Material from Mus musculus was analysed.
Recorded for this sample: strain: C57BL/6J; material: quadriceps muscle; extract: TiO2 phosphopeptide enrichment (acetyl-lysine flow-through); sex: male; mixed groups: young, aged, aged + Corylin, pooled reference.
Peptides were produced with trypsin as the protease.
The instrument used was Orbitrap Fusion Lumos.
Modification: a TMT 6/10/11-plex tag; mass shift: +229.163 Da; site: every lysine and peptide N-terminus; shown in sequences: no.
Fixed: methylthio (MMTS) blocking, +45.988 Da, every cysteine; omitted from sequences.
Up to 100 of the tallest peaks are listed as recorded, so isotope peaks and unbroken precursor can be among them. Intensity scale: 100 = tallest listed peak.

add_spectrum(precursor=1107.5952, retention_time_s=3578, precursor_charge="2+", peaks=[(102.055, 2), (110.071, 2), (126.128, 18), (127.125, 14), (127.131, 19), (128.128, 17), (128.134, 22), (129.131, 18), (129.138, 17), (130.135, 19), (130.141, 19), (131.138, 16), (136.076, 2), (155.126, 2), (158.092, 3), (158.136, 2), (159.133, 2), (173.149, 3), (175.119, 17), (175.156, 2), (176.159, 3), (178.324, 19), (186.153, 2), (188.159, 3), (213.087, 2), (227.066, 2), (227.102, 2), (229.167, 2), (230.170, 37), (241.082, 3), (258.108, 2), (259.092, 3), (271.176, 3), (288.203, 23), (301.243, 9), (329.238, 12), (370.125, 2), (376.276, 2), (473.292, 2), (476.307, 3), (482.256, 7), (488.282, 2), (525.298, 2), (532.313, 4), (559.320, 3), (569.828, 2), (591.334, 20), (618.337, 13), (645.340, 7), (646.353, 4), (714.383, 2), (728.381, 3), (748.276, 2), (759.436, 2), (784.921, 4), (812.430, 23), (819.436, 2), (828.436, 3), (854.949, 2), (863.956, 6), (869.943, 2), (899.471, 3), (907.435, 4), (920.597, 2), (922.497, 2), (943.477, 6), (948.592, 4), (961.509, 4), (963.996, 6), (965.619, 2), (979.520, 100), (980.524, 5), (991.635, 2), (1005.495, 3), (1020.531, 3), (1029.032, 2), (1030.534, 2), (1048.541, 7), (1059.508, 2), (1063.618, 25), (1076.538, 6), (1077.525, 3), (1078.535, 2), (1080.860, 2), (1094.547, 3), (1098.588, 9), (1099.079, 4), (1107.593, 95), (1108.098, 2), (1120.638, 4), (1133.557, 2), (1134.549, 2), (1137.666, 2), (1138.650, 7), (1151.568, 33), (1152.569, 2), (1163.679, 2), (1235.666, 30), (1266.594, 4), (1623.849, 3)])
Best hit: VFDKDGN(+0.98)GYISAAELR
Conf.: secure, 99%
Next best: none found
Mods: deamidation on N7
Formula: C93[13C]8H158N22[15N]2O31
Matched intensity: 85%
Cleavages seen: 15 of 15
Residues whose order the peaks leave open: none
Labelled peaks: 102.055 -> imm. E | 126.128 -> tag reporter | 127.125 -> tag reporter | 127.131 -> tag reporter | 128.128 -> tag reporter | 128.134 -> tag reporter | 129.131 -> tag reporter | 129.138 -> tag reporter | 130.135 -> tag reporter | 130.141 -> tag reporter | 131.138 -> tag reporter | 136.076 -> imm. Y | 158.092 -> y1-NH3+ | 175.119 -> y1+ | 230.170 -> whole tag | 271.176 -> y2-NH3+ | 288.203 -> y2+ | 301.243 -> a1+ | 329.238 -> b1+ | 473.292 -> int. DK | 476.307 -> b2+ | 488.282 -> y4+ | 559.320 -> y5+ | 591.334 -> b3+ | 645.340 -> int. DKDG | 646.353 -> y6+ | 728.381 -> b9++ | 759.436 -> y7+ | 784.921 -> b10++ | 812.430 -> y13++ | 819.436 -> b11-H2O++ | 828.436 -> b11++ | 854.949 -> b12-H2O++ | 863.956 -> b12++ | 869.943 -> y14++ | 899.471 -> b13++ | 920.597 -> a4+ | 922.497 -> y8+ | 943.477 -> y15++ | 948.592 -> b4+ | 961.509 -> y9-H2O+ | 963.996 -> b14++ | 979.520 -> y9+ | 980.524 -> y9+ 13C | 1020.531 -> b15++ | 1063.618 -> b5+ | 1076.538 -> y10-H2O+ | 1077.525 -> y10-NH3+ | 1078.535 -> y10-NH3+ 13C | 1094.547 -> y10+ | 1098.588 -> p-H2O++ | 1107.593 -> p++ | 1108.098 -> p++ 13C | 1120.638 -> b6+ | 1133.557 -> y11-H2O+ | 1151.568 -> y11+ | 1152.569 -> y11+ 13C | 1235.666 -> b7+ | 1266.594 -> y12+ | 1623.849 -> y13+